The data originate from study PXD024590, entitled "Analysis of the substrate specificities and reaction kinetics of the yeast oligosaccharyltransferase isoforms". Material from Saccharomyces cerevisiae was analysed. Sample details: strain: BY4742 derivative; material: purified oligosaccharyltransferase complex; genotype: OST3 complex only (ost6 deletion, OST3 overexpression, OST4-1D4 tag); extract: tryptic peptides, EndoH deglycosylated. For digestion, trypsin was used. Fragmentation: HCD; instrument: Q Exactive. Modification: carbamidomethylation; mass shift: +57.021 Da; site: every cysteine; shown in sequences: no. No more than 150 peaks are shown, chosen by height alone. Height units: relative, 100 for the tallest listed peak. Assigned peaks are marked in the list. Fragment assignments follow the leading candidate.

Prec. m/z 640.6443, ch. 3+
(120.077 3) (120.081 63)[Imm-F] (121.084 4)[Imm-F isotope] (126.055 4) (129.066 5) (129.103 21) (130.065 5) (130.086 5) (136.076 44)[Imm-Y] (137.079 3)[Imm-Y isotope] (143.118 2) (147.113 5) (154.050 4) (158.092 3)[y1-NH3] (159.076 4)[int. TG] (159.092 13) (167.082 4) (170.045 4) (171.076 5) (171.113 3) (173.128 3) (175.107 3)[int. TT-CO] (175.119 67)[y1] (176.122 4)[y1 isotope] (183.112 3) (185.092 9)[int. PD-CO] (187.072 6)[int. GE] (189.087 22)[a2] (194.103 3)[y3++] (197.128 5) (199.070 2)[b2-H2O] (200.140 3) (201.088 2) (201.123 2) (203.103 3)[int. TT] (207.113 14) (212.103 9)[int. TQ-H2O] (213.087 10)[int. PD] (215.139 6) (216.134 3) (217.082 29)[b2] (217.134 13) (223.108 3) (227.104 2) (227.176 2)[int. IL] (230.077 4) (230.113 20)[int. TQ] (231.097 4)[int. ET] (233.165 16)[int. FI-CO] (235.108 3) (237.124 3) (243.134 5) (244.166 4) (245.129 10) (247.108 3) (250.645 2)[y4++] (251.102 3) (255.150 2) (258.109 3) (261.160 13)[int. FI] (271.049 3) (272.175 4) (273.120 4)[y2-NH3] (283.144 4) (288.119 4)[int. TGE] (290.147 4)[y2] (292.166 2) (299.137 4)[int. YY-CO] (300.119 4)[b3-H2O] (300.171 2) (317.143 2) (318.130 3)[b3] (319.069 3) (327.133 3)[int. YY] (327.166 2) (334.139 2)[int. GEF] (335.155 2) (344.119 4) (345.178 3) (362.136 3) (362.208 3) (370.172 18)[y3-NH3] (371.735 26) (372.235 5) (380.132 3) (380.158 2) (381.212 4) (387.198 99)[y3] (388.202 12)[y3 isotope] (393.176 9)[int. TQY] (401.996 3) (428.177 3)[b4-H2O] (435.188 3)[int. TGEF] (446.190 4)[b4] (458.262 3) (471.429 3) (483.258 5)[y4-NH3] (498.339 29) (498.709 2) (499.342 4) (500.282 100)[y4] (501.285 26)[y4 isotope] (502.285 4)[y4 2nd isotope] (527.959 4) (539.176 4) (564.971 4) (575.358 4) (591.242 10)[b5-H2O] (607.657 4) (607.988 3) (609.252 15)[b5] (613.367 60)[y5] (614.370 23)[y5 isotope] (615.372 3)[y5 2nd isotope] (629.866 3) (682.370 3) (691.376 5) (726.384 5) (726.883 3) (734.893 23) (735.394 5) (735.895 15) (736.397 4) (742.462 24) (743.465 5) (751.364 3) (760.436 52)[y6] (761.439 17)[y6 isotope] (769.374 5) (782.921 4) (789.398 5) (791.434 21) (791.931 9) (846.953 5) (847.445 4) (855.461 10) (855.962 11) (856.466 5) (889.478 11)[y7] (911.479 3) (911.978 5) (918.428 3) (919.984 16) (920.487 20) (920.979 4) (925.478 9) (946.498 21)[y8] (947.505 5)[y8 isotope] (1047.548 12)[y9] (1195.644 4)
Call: SETQYYTTGEFILPDR (confidence 90%)
Modifications: none
Molecular formula: C86H126N20O30
Calculated mass: 1918.8949 Da
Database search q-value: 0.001
Species: Saccharomyces cerevisiae
Specificity: one end was not made by the enzyme
Order taken from the database: S1-E2, Y6-T7